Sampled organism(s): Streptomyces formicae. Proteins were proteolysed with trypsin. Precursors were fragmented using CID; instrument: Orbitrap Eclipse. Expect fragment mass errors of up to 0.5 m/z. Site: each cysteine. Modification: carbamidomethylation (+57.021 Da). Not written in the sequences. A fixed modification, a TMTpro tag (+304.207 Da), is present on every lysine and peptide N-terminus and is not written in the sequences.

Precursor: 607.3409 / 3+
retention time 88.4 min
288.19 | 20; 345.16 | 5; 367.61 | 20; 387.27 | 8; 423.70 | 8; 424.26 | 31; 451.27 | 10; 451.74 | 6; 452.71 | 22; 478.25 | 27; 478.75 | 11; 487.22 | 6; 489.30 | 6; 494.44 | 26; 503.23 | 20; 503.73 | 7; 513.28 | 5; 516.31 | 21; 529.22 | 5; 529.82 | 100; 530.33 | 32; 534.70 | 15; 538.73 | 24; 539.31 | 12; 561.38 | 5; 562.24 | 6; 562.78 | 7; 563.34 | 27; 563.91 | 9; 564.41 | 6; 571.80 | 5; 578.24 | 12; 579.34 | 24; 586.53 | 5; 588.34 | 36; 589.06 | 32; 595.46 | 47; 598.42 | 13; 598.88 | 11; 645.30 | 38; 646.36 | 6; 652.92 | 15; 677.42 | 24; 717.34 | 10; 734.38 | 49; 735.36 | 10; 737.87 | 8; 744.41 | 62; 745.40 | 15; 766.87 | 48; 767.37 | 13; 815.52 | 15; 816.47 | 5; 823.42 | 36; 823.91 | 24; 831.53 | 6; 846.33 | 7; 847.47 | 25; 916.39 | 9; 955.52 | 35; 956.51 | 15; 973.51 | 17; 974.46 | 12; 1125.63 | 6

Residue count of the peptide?
The peptide has 15 residues.

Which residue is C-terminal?
R = arginine.

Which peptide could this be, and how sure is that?
SGEVGLGTAVEEVLR
Estimated confidence: almost certain

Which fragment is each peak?
b9-H2O 2+	529.82
y6	744.41
b5	734.38
b13 2+	766.87
y5	645.30
b10 2+	588.34
b14 2+	823.42
b6 2+	424.26
y11-H2O 2+	563.34
y9-H2O 2+	478.25
b8-H2O 2+	494.44
b6	847.47
b9 2+	538.73
b4 or y13-H2O 2+	677.42
b10-H2O 2+	579.34
b7 2+	452.71
y4	516.31
b8 2+	503.23
y2	288.19
y9	973.51
b11 2+	652.92
y6 isotope	745.40
y7	815.52
b3	578.24
y9 isotope	974.46
b12 2+	717.34
b5 isotope	735.36
y8	916.39
y3	387.27
y11-H2O	1125.63
y5 isotope	646.36
y9 2+	487.22
y7 isotope	816.47

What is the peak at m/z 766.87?
m/z 766.87 corresponds to b13 2+, i.e. the first 13 residues (SGEVGLGTAVEEV), charge 2+.

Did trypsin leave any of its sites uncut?
It has none.